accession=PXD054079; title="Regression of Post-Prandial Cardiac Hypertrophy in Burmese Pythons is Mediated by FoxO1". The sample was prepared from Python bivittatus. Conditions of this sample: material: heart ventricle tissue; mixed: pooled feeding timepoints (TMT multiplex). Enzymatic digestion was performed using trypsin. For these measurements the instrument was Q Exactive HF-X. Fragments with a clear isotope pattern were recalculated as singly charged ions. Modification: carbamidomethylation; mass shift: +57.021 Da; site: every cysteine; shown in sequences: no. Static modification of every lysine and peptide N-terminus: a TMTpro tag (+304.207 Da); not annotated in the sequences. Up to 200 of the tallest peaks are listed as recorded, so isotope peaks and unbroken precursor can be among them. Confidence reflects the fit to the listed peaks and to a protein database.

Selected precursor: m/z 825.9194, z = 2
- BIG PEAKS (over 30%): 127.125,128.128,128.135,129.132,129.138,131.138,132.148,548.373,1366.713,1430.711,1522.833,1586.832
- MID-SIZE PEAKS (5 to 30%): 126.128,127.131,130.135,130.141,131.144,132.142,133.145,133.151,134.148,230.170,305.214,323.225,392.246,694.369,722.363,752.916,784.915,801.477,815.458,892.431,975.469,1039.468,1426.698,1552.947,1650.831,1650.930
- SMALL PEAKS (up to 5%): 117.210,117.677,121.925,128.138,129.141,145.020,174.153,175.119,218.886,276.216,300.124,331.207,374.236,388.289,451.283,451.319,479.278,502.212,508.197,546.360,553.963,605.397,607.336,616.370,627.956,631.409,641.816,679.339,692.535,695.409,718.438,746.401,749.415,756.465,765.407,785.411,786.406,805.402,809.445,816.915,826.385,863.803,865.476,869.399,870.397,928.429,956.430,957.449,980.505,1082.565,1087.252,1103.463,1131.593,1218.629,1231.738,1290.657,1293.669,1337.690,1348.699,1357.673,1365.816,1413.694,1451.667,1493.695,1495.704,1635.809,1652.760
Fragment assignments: 451.32 y1 | 548.37 y2 | 695.41 y3 | 392.25 b1 | 479.28 b2 | 607.34 b3 | 722.36 b4 | 869.40 b5 | 956.43 b6 | 1103.46 b7 | 631.41 y3-CH4SO | 718.44 y4-CH4SO | 765.41 y4-NH3 | 865.48 y5-CH4SO | 980.51 y6-CH4SO | 805.40 b5-CH4SO | 892.43 b6-CH4SO | 1039.47 b7-CH4SO | 451.28 a2 | 694.37 a4 | 928.43 a6 | 816.92 prec-H2O++ | 1650.83 prec | 305.21 whole tag | 126.13 tag reporter | 127.13 tag reporter | 127.13 tag reporter | 128.13 tag reporter | 128.14 tag reporter | 128.14 tag reporter | 129.13 tag reporter | 129.14 tag reporter | 129.14 tag reporter | 130.14 tag reporter | 130.14 tag reporter | 131.14 tag reporter | 131.14 tag reporter | 132.14 tag reporter | 132.15 tag reporter | 133.15 tag reporter | 133.15 tag reporter | 134.15 tag reporter
Best candidate: SSQDM(ox)SM(ox)PK
Assignment confidence: very likely
Close rivals: -
Theoretical neutral mass: 1649.8250 Da; Precursor error: -0.4 ppm; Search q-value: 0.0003; Protein's organism: Python bivittatus; Neutral mass: 1649.824 Da; Order not fixed by the main ion series: none